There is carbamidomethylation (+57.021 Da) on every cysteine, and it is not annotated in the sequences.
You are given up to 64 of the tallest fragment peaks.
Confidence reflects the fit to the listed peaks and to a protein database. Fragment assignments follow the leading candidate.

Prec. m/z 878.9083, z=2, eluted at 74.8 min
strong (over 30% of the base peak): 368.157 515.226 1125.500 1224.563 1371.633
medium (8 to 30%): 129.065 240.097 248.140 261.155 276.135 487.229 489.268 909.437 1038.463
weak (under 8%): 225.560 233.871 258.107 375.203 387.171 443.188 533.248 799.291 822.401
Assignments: y2 +NK 261.155 | y4 +DL 489.268 | y7 +FGE 822.401 | y8 +S 909.437 | y9 +E 1038.463 | y10 +S 1125.500 | y11 +V 1224.563 | y12 +F 1371.633 | b2 +EQ 258.107 | b2-H2O 240.097 | b3-H2O 368.157 | b4-H2O 515.226 | internal QF-CO 248.140 | internal QF 276.135 | internal QFV 375.203
Peptide call: EQQFVSESFGEDLNK
Posterior probability: 0.99
Chemical formula: C76H113N19O29
Theoretical neutral mass: 1755.7952 Da
Bond coverage: 9 of 14
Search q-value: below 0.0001

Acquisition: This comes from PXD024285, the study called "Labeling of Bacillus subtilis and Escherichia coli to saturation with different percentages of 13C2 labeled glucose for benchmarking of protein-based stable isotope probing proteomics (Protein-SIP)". The study covers Escherichia coli and Bacillus subtilis subsp. subtilis 6051-HGW. Sample details: strain: ATCC 6051; material: cells; medium: Bacillus minimal medium with glucose; treatment: glucose-2-13C labeling; dose: 0% 13C2 glucose (natural abundance). The proteins underwent trypsin digestion. Tandem mass spectra were obtained on Q Exactive Plus by means of HCD fragmentation.